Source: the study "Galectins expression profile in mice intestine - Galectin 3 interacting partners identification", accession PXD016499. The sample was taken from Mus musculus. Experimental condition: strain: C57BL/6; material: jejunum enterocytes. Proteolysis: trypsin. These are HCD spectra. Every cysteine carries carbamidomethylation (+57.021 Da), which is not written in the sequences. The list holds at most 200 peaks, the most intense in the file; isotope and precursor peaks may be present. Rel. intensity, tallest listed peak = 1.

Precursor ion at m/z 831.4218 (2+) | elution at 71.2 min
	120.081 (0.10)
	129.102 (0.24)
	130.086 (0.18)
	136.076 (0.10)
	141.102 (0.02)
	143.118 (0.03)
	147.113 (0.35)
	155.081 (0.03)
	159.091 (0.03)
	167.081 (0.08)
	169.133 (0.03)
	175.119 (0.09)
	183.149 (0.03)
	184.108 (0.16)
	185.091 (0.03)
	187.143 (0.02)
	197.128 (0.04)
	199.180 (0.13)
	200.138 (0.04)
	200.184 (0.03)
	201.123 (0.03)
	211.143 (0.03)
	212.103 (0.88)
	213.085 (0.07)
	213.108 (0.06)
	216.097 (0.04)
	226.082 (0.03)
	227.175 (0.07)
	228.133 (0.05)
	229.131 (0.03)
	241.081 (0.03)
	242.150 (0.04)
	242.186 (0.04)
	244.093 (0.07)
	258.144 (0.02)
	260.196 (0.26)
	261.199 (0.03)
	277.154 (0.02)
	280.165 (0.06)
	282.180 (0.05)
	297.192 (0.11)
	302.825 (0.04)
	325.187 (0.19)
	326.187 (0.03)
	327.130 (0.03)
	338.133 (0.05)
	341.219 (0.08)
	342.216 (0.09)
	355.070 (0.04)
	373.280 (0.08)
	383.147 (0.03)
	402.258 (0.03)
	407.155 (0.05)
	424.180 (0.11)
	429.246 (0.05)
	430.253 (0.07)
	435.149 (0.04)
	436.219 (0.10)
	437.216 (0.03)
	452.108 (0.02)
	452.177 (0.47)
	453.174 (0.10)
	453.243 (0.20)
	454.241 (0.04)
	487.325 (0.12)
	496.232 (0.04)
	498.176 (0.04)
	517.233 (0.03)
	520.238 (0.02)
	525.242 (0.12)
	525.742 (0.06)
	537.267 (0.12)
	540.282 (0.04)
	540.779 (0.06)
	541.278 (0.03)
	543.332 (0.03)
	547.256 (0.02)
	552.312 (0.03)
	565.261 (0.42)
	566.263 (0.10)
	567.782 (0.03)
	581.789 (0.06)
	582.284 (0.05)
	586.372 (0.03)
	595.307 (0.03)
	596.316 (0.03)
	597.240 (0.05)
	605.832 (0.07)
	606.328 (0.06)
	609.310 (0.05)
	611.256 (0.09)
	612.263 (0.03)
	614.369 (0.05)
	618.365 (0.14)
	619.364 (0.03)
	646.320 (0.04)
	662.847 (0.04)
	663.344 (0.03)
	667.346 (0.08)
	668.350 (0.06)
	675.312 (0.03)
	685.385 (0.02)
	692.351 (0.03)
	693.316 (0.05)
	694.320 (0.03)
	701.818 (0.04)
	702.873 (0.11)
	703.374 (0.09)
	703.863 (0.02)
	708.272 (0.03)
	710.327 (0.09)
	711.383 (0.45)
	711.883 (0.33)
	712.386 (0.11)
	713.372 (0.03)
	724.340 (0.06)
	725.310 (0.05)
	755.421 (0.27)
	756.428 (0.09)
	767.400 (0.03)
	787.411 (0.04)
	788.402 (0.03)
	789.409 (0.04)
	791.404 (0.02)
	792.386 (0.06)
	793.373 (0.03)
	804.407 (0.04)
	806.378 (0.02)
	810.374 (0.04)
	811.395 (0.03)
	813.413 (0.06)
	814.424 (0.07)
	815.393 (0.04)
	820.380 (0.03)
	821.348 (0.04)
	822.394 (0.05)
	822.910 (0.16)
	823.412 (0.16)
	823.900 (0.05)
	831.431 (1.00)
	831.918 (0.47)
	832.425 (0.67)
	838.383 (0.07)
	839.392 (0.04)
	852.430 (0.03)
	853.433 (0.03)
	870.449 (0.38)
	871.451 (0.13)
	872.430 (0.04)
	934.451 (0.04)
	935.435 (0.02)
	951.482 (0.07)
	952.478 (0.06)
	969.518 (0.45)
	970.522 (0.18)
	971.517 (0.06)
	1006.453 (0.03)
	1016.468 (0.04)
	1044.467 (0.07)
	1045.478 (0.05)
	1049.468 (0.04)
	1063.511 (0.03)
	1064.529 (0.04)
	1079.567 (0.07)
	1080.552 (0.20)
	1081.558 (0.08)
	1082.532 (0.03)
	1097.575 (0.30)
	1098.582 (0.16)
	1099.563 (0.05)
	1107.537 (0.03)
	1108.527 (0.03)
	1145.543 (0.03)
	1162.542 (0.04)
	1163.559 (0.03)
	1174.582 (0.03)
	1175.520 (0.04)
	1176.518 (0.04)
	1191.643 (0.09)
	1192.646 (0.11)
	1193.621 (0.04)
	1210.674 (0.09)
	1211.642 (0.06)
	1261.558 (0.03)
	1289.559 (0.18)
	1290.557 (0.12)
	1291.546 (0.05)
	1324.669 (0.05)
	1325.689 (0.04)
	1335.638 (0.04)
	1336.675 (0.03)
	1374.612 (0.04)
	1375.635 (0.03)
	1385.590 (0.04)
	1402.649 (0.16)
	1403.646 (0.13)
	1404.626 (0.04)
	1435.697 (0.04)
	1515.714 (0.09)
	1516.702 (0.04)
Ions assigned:
mz,ion
129.10,y1-H2O
130.09,y1-NH3
147.11,y1
184.11,internal-PN-CO
199.18,internal-LL-CO
200.14,internal-NL-CO
200.18,internal-LL-CO isotope
212.10,internal-PN
213.09,a2
213.11,internal-PN isotope
227.18,internal-LL
228.13,internal-NL
241.08,b2
242.15,internal-LQ
242.19,y2-H2O
260.20,y2
261.20,y2 isotope
325.19,internal-PNL
326.19,internal-PNL isotope
338.13,b3
341.22,internal-LQV
373.28,y3
383.15,internal-HMN
424.18,a4
435.15,b4-NH3
452.18,b4
453.24,internal-PNLQ
487.33,y4
496.23,internal-HMNL
498.18,internal-DHMN
537.27,a5
540.28,y9-H2O++
540.78,y9-NH3++
541.28,y9-NH3++ isotope
547.26,b5-H2O
552.31,internal-PNLQV
565.26,b5
566.26,b5 isotope
605.83,y10++
606.33,y10++ isotope
618.37,y5
619.36,y5 isotope
662.85,y11++
663.34,y11++ isotope
675.31,b6-H2O
693.32,b6
694.32,b6 isotope
701.82,b12++
702.87,y12-NH3++
703.37,y12-NH3++ isotope
711.38,y12++
711.88,y12++ isotope
712.39,y12++ 2nd isotope
755.42,y6
756.43,y6 isotope
767.40,y13-NH3++
792.39,b7
822.91,p-NH3++
823.41,p-NH3++ isotope
852.43,y7-H2O
853.43,y7-NH3
870.45,y7
871.45,y7 isotope
969.52,y8
970.52,y8 isotope
971.52,y8 2nd isotope
1044.47,b9
1045.48,b9 isotope
1079.57,y9-H2O
1080.55,y9-NH3
1081.56,y9-NH3 isotope
1097.58,y9
1098.58,y9 isotope
1175.52,b10
1176.52,b10 isotope
1192.65,y10-H2O
1193.62,y10-NH3
1210.67,y10
1261.56,a11
1289.56,b11
1290.56,b11 isotope
1385.59,b12-NH3
1402.65,b12
1403.65,b12 isotope
1515.71,b13
Top candidate: [Gln->pyro-Glu]-QEPNLQVDHMNLLK [99%]
Modified residues: cyclisation to pyroglutamate on the N-terminus | Molecular formula: C72H116N20O23S | Theoretical neutral mass: 1660.8243 Da | Error: +2.9 ppm | Cleavages seen: 12 of 13 | Protein's organism: Mus musculus | Measured neutral mass: 1660.829 Da | Order taken from the database: Q1-E2